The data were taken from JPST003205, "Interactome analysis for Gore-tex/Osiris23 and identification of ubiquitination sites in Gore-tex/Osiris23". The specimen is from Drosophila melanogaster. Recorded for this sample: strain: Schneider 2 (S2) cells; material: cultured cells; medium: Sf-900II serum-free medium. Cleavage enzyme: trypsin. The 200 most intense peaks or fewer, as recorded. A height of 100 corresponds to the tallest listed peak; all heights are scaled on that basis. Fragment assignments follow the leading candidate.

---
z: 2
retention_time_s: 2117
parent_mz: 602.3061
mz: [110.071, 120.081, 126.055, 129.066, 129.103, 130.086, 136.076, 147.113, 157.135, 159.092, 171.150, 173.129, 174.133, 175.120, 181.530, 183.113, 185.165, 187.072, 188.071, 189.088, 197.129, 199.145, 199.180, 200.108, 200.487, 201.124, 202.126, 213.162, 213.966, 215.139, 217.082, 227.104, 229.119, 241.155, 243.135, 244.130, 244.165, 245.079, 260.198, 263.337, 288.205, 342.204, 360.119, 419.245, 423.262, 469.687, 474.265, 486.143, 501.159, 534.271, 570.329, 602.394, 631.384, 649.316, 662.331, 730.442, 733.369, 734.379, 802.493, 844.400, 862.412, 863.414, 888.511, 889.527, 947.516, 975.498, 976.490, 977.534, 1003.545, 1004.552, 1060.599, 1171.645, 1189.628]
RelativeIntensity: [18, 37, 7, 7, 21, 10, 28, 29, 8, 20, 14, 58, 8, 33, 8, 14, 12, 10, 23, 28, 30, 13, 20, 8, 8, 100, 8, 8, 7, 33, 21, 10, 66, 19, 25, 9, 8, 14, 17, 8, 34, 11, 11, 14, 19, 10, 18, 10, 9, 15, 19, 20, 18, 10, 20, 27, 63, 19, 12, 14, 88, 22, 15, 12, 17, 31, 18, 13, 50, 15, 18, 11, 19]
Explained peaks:
175.120,y1
288.205,y2
419.245,y3
534.271,y4
662.331,y5
733.369,y6
862.412,y7
975.498,y8
229.119,b2
342.204,b3
844.400,y7-H2O
201.124,a2
202.126,a2 isotope
734.379,y6 isotope
863.414,y7 isotope
Match: DLLEAQDMIR
Est. probability: 0.99
Modified residues: none
Precursor error: +0.9 ppm
Bonds covered: 8 of 9
Measured neutral mass: 1202.598 Da
Order not shown by the fragments: D1-L2